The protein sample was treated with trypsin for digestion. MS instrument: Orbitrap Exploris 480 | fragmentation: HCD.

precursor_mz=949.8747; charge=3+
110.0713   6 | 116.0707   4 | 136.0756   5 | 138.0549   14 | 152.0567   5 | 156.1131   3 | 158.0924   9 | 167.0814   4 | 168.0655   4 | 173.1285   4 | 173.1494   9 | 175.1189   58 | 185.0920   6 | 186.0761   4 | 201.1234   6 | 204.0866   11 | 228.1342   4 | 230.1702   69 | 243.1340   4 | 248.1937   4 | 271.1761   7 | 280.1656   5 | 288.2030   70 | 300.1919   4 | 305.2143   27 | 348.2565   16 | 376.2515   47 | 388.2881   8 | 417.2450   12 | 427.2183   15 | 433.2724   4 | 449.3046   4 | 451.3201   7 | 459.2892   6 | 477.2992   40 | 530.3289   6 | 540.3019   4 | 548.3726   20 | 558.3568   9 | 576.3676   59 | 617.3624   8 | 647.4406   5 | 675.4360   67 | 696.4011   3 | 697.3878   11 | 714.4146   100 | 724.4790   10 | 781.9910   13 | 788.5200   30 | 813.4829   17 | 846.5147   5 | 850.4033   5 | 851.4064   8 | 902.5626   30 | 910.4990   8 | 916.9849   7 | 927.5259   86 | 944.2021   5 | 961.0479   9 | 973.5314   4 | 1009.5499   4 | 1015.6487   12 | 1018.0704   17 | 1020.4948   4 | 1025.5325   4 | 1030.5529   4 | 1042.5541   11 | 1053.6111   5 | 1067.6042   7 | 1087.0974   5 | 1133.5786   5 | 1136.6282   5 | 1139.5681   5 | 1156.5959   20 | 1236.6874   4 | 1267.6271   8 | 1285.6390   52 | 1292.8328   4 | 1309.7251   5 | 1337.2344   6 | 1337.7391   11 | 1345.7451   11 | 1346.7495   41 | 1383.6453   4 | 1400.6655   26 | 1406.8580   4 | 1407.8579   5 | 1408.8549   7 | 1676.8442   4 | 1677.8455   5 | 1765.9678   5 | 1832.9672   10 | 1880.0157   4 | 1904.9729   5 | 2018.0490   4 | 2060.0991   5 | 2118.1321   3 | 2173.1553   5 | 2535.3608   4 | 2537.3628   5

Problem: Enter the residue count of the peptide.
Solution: Residue count: 20.

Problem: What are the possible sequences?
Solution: [TMTpro]-ATVVLNIK[TMTpro]DENDNVPSIEIR
Posterior probability: 99%

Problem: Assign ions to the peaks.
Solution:
158.0924	y1-NH3+
167.0814	int. PS-H2O
173.1285	int. TV-CO
175.1189	y1+
185.0920	int. PS
201.1234	int. TV
228.1342	int. LN
243.1340	int. IE
271.1761	y2-NH3+
288.2030	y2+
300.1919	int. TVV
305.2143	whole tag
348.2565	a1+
376.2515	b1+
417.2450	y3+
427.2183	int. PSIE
449.3046	a2+
459.2892	b2-H2O+
477.2992	b2+
530.3289	y4+
540.3019	int. PSIEI
548.3726	a3+
558.3568	b3-H2O+
576.3676	b3+
617.3624	y5+
647.4406	a4+
675.4360	b4+
696.4011	y6-H2O+
697.3878	y6-NH3+
714.4146	y6+
724.4790	b8++
781.9910	b9++
788.5200	b5+
813.4829	y7+
846.5147	b10++
902.5626	b6+
910.4990	y8-NH3+
916.9849	y13++
927.5259	y8+
944.2021	parent-NH3+++
961.0479	b12++
973.5314	y14++
1009.5499	b13-NH3++
1015.6487	b7+
1018.0704	b13++
1025.5325	y9-NH3+
1030.5529	y15++
1042.5541	y9+
1067.6042	b14++
1087.0974	y16++
1136.6282	y17++
1139.5681	y10-NH3+
1156.5959	y10+
1236.6874	y19++
1267.6271	y11-H2O+
1285.6390	y11+
1383.6453	y12-NH3+
1400.6655	y12+
1832.9672	y13+
2060.0991	y15+

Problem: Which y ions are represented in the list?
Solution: y1, y2, y3, y4, y5, y6, y7, y8, y9, y10, y11, y12, y13, y14, y15, y16, y17 and y19.

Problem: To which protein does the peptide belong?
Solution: Protocadherin-7 (PCDH7, O60245), residues 399 to 418.

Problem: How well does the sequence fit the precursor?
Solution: The theoretical value, m/z 949.8739, yields a relative error of +0.8 ppm.

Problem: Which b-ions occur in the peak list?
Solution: b1, b2, b3, b4, b5, b6, b7, b8, b9, b10, b12, b13 and b14.